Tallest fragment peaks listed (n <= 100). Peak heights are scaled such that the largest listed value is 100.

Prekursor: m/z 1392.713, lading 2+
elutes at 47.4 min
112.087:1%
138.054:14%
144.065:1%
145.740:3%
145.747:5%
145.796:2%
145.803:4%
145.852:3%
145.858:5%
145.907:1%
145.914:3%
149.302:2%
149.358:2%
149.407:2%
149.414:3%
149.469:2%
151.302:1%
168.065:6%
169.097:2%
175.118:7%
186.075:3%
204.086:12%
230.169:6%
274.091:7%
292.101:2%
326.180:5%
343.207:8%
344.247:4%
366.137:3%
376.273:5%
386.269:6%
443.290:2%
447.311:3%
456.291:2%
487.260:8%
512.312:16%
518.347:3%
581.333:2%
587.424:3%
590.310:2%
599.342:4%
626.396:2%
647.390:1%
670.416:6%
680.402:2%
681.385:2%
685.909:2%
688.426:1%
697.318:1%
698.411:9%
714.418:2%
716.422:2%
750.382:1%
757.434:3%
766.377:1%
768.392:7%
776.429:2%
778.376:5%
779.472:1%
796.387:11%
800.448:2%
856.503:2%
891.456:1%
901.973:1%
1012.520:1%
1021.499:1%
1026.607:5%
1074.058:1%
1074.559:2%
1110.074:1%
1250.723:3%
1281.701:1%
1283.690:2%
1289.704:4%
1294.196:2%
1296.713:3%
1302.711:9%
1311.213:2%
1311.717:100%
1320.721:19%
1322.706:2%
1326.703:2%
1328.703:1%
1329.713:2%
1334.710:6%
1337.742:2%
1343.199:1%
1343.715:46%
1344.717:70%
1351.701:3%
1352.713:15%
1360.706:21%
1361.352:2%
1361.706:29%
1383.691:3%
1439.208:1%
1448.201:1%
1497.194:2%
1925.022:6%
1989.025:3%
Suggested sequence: [TMT6plex]-RGS[Phospho]SVPQFTNSPTM[Oxidation]IVMIGLPAR
Confidence: good, 90%
Other possibilities: [TMT6plex]-RGSS[Phospho]VPQFTNSPTM[Oxidation]IVMIGLPAR, speculative, 5%
Chemical formula: C115[13C]4H200N32[15N]O37PS2 | Calculated monoisotopic mass: 2783.4066 Da | Intensity explained: 30% | Taxon: Danio rerio | Precursor neutral mass: 2783.411 Da | Residues the ladder does not order: S3-S4, P6-Q7, F8-I15, I18-G19, P21-A22
Explained peaks (top candidate):
* 175.118 = y1
* 343.207 = y3
* 456.291 = y4
* 626.396 = y6
* 757.434 = y7
* 856.503 = y8
* 1989.025 = y18
* 386.269 = b1
* 443.290 = b2
* 697.318 = b4
* 796.387 = b5
* 1021.499 = b7
* 326.180 = y3-NH3
* 1250.723 = y12-CH4SO
* 1296.713 = y12-H2O
* 1925.022 = y18-CH4SO
* 512.312 = b3-H3PO4
* 599.342 = b4-H3PO4
* 698.411 = b5-H3PO4
* 778.376 = b5-H2O
* 768.392 = a5
* 1343.715 = p-H3PO4^2+
* 1360.706 = p-CH4SO^2+
* 1383.691 = p-H2O^2+
* 112.087 = imm R-NH3
* 230.169 = cleaved tag

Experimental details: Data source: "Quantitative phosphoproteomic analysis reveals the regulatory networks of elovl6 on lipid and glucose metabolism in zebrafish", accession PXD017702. The sample material stems from Danio rerio. Recorded for this sample: material: liver; extract: IMAC phosphopeptide enrichment; tmt mix: wild type and elovl6 knockout livers. The peptides result from digestion with trypsin. Precursors were fragmented using HCD; instrument: Q Exactive Plus.